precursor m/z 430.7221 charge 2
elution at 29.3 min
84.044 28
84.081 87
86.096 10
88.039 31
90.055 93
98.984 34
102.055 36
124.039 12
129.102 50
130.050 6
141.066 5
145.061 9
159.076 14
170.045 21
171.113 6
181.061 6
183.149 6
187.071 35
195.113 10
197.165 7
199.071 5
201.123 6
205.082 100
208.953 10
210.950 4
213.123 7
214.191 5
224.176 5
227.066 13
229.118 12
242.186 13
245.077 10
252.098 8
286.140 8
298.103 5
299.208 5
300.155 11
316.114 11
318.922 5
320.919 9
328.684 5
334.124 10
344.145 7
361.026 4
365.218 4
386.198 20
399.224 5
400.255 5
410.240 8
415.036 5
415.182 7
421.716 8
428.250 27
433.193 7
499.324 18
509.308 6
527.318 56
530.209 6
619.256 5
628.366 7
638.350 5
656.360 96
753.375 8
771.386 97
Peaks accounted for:
* 84.04 = imm(E-H2O)
* 84.08 = imm(K-NH3)
* 86.10 = imm(L/I)
* 88.04 = imm(D)
* 90.06 = y_1
* 102.06 = imm(E)
* 171.11 = internal-LG
* 187.07 = y_2-H2O
* 201.12 = internal-EV-CO
* 205.08 = y_2
* 214.19 = a_2
* 224.18 = b_2-H2O
* 227.07 = internal-ED-H2O
* 229.12 = internal-EV
* 242.19 = b_2
* 245.08 = internal-ED
* 286.14 = internal-GEV
* 299.21 = b_3
* 300.16 = internal-LGE
* 316.11 = y_3-H2O
* 328.68 = b_6^2+
* 334.12 = y_3
* 344.15 = internal-VED
* 386.20 = b_7^2+
* 399.22 = internal-LGEV
* 400.26 = a_4
* 410.24 = b_4-H2O
* 415.18 = y_4-H2O
* 421.72 = precursor-H2O^2+
* 428.25 = b_4
* 433.19 = y_4
* 499.32 = a_5
* 509.31 = b_5-H2O
* 527.32 = b_5
* 619.26 = y_6
* 628.37 = a_6
* 638.35 = b_6-H2O
* 656.36 = b_6
* 753.38 = b_7-H2O
* 771.39 = b_7
Peptide: KLGEVEDA
Confidence: 99%
Also possible: none close
Modifications: none
Theoretical neutral mass: 859.4287 Da
Share of listed intensity explained: 79%
Cleavages seen: 6 of 7
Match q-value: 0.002
Protein: Rhomboid domain-containing protein 2 (RHBDD2, Q6NTF9)
Taxon: Homo sapiens
Residues the ladder does not order: K1-L2

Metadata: The sample was taken from Homo sapiens. Recorded for this sample: run type: fraction series; strain: SK-N-MC expressing HLA-A*02:01; material: cells; health: Ewing sarcoma; treatment: interferon gamma; dose: 100 IU/mL; time: 24 h; extract: HLA class I peptides (bb7.2 immunoprecipitation); fraction: 10. Data were acquired on peptides that had not been treated with a protease. Note that the data were acquired on Orbitrap Fusion with HCD fragmentation.